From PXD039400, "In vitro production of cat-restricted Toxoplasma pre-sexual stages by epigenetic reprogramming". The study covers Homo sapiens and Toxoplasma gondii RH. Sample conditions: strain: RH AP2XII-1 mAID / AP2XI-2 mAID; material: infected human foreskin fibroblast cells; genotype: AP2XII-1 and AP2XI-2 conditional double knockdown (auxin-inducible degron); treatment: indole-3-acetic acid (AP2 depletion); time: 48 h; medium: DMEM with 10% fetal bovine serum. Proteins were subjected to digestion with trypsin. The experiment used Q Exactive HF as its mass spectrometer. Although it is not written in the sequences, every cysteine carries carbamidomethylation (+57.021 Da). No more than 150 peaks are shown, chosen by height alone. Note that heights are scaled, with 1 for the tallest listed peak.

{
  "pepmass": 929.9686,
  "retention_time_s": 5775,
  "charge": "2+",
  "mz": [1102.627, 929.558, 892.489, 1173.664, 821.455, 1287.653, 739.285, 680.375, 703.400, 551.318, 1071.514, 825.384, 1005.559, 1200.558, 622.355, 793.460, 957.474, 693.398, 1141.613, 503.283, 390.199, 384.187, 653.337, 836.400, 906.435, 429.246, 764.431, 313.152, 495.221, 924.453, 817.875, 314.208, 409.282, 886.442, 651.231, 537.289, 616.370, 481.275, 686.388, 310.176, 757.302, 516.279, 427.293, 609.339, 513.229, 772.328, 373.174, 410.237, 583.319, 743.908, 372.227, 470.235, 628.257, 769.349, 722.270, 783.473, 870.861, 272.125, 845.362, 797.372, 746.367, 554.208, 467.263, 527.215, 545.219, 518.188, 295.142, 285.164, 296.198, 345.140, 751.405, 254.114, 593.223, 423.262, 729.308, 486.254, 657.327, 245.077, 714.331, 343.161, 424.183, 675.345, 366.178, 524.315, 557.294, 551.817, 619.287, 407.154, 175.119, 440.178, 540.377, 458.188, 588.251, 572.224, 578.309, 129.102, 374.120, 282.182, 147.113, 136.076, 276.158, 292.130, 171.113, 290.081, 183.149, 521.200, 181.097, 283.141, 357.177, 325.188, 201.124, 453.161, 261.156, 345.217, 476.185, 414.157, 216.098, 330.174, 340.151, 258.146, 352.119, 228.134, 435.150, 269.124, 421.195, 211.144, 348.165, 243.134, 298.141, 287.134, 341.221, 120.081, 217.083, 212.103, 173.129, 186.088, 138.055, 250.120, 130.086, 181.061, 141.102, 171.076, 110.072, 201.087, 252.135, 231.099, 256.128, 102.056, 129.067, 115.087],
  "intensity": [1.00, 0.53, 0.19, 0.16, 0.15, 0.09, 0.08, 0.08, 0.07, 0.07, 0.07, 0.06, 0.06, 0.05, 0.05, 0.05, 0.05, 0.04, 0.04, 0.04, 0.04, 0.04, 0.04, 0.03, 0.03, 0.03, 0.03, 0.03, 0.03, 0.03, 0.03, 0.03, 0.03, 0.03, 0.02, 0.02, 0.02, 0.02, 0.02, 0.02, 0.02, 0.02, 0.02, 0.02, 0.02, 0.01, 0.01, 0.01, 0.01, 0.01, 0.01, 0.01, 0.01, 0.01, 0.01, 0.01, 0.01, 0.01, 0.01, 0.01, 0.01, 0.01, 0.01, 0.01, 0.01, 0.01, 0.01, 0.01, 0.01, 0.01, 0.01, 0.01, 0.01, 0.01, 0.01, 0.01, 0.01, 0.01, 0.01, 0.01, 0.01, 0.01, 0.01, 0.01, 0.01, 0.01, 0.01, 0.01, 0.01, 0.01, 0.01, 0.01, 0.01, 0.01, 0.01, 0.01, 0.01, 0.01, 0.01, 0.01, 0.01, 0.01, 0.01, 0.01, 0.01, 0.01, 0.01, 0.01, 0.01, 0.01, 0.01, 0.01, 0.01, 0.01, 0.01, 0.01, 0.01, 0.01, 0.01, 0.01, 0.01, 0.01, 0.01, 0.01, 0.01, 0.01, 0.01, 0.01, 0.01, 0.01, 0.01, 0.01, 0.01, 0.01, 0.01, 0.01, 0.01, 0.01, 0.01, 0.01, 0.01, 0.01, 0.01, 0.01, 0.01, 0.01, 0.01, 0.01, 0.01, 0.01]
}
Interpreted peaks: 147.113 = y(1) | 310.176 = y(2) | 423.262 = y(3) | 551.318 = y(5) | 622.355 = y(6) | 693.398 = y(7) | 764.431 = y(8) | 821.455 = y(9) | 892.489 = y(10) | 1102.627 = y(12) | 1173.664 = y(13) | 245.077 = b(2) | 374.120 = b(3) | 572.224 = b(5) | 757.302 = b(7) | 129.102 = y(1)-H2O | 130.086 = y(1)-NH3 | 453.161 = b(4)-H2O | 554.208 = b(5)-H2O | 739.285 = b(7)-H2O | 102.056 = a(1) | 217.083 = a(2) | 729.308 = a(7) | 129.067 = int. AG | 183.149 = int. PI-CO | 186.088 = int. NA | 211.144 = int. PI | 216.098 = int. TN | 269.124 = int. TNA-H2O | 282.182 = int. API | 283.141 = int. NAP | 287.134 = int. TNA | 295.142 = int. PTN-H2O | 313.152 = int. PTN | 384.187 = int. PTNA | 410.237 = int. PIAGA | 481.275 = int. PIAGAA | 136.076 = immonium Y
Proposed peptide: EDEPTNAPIAGAAAGALYK (0.99)
Molecular formula: C81H127N21O29
Monoisotopic mass: 1857.9109 Da
Matched intensity: 48%
Bonds covered: 14 of 18
From protein: Mitochondrial import inner membrane translocase subunit, putative (BN1205_031700, B9PZG4)
Location: 140-158
Precursor neutral mass: 1857.923 Da